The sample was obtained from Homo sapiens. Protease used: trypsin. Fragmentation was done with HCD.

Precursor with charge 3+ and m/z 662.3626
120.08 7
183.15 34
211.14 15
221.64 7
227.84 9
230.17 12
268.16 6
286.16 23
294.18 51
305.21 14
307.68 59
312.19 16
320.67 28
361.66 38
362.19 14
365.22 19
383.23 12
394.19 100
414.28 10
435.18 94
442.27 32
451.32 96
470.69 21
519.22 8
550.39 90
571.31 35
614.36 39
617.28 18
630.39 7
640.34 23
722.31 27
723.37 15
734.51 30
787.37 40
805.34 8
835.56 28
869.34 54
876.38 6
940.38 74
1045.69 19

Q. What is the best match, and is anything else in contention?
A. [TMTpro]-HEC[Trioxidation]M[Oxidation]APLTALVK[TMTpro] - 0.90

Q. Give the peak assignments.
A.
451.32	y1
435.18	b4^2+
550.39	y2
940.38	b5
869.34	b4
294.18	internal PLT-H2O
361.66	b3^2+
571.31	b2
183.15	internal PL-CO
442.27	b1
734.51	y4
835.56	y5
722.31	b3
286.16	b2^2+
470.69	b5^2+
1045.69	y7
617.28	b8-H2O^2+
312.19	internal PLT
211.14	internal PL
305.21	intact tag
383.23	internal APLT
414.28	a1
519.22	b6^2+
805.34	b4-CH4SO
221.64	b1^2+
876.38	b5-CH4SO